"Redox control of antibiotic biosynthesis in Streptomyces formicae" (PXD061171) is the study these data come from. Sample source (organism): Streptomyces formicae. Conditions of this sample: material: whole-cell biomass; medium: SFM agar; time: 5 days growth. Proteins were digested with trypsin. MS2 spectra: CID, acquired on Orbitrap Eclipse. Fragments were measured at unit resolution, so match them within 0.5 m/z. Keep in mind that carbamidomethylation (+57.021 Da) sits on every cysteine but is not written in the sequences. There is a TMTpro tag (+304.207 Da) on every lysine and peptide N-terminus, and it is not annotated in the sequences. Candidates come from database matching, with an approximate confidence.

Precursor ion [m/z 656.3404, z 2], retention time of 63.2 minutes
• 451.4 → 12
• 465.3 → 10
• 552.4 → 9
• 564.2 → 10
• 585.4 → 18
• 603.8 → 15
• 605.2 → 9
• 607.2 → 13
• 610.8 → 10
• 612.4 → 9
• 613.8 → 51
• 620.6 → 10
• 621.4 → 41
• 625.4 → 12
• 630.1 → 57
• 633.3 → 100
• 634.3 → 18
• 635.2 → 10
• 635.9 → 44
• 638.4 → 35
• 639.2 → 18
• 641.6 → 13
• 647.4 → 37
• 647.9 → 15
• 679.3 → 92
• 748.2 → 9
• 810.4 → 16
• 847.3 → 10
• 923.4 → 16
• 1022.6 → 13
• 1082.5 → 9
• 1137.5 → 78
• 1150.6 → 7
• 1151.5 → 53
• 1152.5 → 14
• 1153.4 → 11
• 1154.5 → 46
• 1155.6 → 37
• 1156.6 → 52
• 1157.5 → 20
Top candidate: CVDMIVDR (prob. 99%)
Elemental formula: C48[13C]7H95N13[15N]2O17S2
Theoretical neutral mass: 1310.6647 Da
Error: +1.2 ppm
Protein match: Elongation factor G (fusA, A0A291QDD4)
Location: 152-159
Measured neutral mass: 1310.666 Da
Peak annotations:
• 451.4 → 12 "unknown"
• 465.3 → 10 "b1"
• 552.4 → 9 "unknown"
• 564.2 → 10 "b2"
• 585.4 → 18 "unknown"
• 603.8 → 15 "unknown"
• 605.2 → 9 "unknown"
• 607.2 → 13 "unknown"
• 610.8 → 10 "unknown"
• 612.4 → 9 "unknown"
• 613.8 → 51 "unknown"
• 620.6 → 10 "unknown"
• 621.4 → 41 "unknown"
• 625.4 → 12 "unknown"
• 630.1 → 57 "unknown"
• 633.3 → 100 "y5"
• 634.3 → 18 "y5 iso1"
• 635.2 → 10 "unknown"
• 635.9 → 44 "unknown"
• 638.4 → 35 "unknown"
• 639.2 → 18 "unknown"
• 641.6 → 13 "unknown"
• 647.4 → 37 "prec-H2O 2+"
• 647.9 → 15 "unknown"
• 679.3 → 92 "b3"
• 748.2 → 9 "y6"
• 810.4 → 16 "b4"
• 847.3 → 10 "y7"
• 923.4 → 16 "b5"
• 1022.6 → 13 "b6"
• 1082.5 → 9 "unknown"
• 1137.5 → 78 "b7"
• 1150.6 → 7 "unknown"
• 1151.5 → 53 "unknown"
• 1152.5 → 14 "unknown"
• 1153.4 → 11 "unknown"
• 1154.5 → 46 "unknown"
• 1155.6 → 37 "unknown"
• 1156.6 → 52 "unknown"
• 1157.5 → 20 "unknown"